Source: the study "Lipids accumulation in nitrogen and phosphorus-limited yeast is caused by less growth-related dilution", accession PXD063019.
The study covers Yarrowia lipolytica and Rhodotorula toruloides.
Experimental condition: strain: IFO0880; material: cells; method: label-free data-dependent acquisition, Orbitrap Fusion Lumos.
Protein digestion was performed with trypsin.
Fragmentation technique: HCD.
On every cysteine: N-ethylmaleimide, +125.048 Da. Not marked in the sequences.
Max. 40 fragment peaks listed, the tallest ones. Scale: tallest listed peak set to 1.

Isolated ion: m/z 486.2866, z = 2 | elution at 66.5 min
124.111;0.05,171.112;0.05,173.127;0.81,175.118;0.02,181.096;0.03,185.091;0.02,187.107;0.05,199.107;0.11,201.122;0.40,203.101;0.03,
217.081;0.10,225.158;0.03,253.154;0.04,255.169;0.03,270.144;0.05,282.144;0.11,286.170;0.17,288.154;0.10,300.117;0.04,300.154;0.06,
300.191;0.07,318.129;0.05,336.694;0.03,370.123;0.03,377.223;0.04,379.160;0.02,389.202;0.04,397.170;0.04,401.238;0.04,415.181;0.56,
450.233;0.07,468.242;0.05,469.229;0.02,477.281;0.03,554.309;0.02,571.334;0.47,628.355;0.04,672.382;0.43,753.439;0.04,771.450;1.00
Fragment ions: int(TP-CO) at 171.112; a2 at 173.127; y1 at 175.118; int(TP-H2O) at 181.096; int(TP) at 199.107; b2 at 201.122; y4++ at 286.170; b3 at 300.191; y5++ at 336.694; y6-H2O++ at 377.223; b4 at 401.238; p-H2O++ at 477.281; y4-NH3 at 554.309; y4 at 571.334; y5 at 672.382; y6-H2O at 753.439; y6 at 771.450
Plausible peptides:
- SIVTPWLR: near certain, 99%
Modifications: none; Precursor error: -1.4 ppm; Cleavages seen: 4 of 7; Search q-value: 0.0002; Source protein: Eukaryotic translation initiation factor 3 subunit A (TIF32, A0A511K8Y7); Organism: Rhodotorula toruloides